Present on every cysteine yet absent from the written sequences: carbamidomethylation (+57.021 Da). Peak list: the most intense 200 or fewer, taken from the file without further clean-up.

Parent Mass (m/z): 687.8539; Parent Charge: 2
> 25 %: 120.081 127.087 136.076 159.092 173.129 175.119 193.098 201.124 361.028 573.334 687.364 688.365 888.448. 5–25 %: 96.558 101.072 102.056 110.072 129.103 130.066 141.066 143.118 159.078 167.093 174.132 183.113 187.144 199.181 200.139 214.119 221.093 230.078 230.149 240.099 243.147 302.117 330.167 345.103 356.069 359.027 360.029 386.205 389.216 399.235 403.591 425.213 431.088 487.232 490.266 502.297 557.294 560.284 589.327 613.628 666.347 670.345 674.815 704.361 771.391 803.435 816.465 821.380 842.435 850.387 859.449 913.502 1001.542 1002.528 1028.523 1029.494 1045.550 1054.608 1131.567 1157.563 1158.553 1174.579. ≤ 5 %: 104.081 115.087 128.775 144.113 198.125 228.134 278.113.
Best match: TVEWK(+43.01)DAIVDR (highly likely)
Modifications: carbamylation on K5 | Molecular formula: C60H95N17O20 | Monoisotopic mass: 1373.6939 Da | Precursor mass error: -0.5 ppm | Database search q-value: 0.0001 | Source protein: Dihydrolipoyl dehydrogenase (lpdV, Q9I1L9) | Location: 88-98 | Species: Pseudomonas aeruginosa | Observed mass: 1373.693 Da
Peak annotations: y1 (175.119), y3 (389.216), y4 (502.297), y5 (573.334), y7 (859.449), y8 (1045.550), y9 (1174.579), b2 (201.124), b3 (330.167), y6-H2O (670.345), y7-NH3 (842.435), y8-NH3 (1028.523), y9-NH3 (1157.563), b2-H2O (183.113), a2 (173.129), EWK(+43.01) internal (487.232), Imm-E (102.056), Imm-W (159.092), a2 isotope (174.132)

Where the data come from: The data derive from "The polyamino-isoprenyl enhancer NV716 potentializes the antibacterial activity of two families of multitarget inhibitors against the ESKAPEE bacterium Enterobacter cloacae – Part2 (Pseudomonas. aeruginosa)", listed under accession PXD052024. Taxon: Pseudomonas aeruginosa BWHPSA046. Sample conditions: strain: PAO1; material: total cell lysate; extract: streptavidin enrichment of desthiobiotin-clicked proteins. Proteolysis was carried out with trypsin. Instrument of acquisition: Q Exactive Plus. Fragment peaks have been charge-reduced to 1+ wherever their charge could be determined.